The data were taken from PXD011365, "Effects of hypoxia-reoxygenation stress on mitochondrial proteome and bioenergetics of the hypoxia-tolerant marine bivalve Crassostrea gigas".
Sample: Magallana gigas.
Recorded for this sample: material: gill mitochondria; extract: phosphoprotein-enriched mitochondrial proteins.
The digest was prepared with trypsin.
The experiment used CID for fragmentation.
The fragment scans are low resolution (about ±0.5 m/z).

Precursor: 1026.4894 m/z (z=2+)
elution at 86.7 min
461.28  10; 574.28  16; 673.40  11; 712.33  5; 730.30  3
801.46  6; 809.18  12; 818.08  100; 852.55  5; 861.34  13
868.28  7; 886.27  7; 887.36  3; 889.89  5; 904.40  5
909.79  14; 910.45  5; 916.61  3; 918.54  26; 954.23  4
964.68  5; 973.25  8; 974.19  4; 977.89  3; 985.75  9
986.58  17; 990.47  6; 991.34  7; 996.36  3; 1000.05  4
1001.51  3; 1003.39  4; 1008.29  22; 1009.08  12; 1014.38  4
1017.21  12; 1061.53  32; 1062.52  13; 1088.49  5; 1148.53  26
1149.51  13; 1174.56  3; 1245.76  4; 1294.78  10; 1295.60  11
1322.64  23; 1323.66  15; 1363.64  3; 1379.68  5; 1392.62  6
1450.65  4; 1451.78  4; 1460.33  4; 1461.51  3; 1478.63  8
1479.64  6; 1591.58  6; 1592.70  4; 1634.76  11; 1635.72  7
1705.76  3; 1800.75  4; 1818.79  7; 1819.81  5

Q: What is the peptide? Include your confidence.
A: SEGGSPSQC(pam)SPYQVLNISK
Conf.: 90%

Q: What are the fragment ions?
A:
* 461.28 = y4
* 574.28 = y5
* 673.40 = y6
* 801.46 = y7
* 964.68 = y8
* 1061.53 = y9
* 1148.53 = y10
* 1322.64 = y11
* 1450.65 = y12
* 1634.76 = y14
* 818.08 = y14 2+
* 861.34 = y15 2+
* 889.89 = y16 2+
* 918.54 = y17 2+
* 730.30 = b8
* 904.40 = b9
* 991.34 = b10
* 1088.49 = b11
* 1478.63 = b14
* 1591.58 = b15
* 1705.76 = b16
* 712.33 = b8-H2O
* 886.27 = b9-H2O
* 973.25 = b10-H2O
* 1800.75 = b17-H2O
* 1017.21 = precursor-H2O 2+
* 974.19 = b10-H2O M+1
* 1062.52 = y9 M+1
* 1149.51 = y10 M+1
* 1323.66 = y11 M+1
* 1451.78 = y12 M+1
* 1479.64 = b14 M+1
* 1592.70 = b15 M+1
* 1635.72 = y14 M+1

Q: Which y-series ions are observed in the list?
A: y4, y5, y6, y7, y8, y9, y10, y11, y12, y14, y15, y16 and y17.

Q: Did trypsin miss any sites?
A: There are none.

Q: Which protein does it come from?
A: Plancitoxin-1 (A0A8W8LCQ8), residues 259 to 277 (not unique: other genes encoding it, 1).